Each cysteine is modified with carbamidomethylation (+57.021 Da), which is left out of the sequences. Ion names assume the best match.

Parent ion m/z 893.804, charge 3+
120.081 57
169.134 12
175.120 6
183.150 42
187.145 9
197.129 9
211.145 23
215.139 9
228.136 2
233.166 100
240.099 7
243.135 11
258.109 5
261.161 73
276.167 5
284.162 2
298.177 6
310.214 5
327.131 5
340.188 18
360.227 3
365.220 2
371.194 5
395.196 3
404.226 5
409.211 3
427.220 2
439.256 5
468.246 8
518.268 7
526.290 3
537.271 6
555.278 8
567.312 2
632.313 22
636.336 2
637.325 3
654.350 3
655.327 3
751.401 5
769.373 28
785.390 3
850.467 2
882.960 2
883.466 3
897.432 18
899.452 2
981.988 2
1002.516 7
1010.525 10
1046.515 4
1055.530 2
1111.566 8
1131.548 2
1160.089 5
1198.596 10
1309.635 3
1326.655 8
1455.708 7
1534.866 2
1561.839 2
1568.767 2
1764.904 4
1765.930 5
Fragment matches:
120.08: Imm-F
169.13: int. VP-28
175.12: y1
183.15: int. PL-28
187.15: int. TL-28
197.13: int. VP
211.15: int. PL
215.14: int. TL
233.17: a2
240.10: int. EQ-18
243.14: int. LE
258.11: int. EQ
261.16: b2
276.17: y2
284.16: int. SPV
310.21: int. LVP
340.19: int. PLE
360.23: b3
371.19: int. LEQ
404.23: y3
439.26: int. VPLE
468.25: int. PLEQ
518.27: y4
555.28: int. PLEQS
567.31: int. PVLEQ
632.31: y5
654.35: int. PVLEQS
769.37: y6
882.96: y15^2+
883.47: y15^2+ 13C
897.43: y7
981.99: y17-17^2+
1010.53: y8
1046.52: y18-17^2+
1111.57: y9
1160.09: y20^2+
1198.60: y10
1309.64: y11-17
1326.66: y11
1455.71: y12
1568.77: y13
1764.90: y15
First choice: FLVPLEQSPVLEQSTLQHNNQTR selected as M+1
How sure: 90%
Not ruled out: none in contention
Monoisotopic mass: 2677.3824 Da | Share of listed intensity explained: 89% | Backbone bonds with an ion: 16 of 22 | Protein: DNA-(apurinic or apyrimidinic site) endonuclease 2 (APEX2, Q9UBZ4) | Protein's organism: Homo sapiens | Observed mass: 2678.390 Da (M+1 peak) | Residues whose order the peaks leave open: F1-L2, P4-S8, P9-V10

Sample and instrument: Species of origin: Homo sapiens. For digestion, trypsin was used. The experiment used HCD for fragmentation.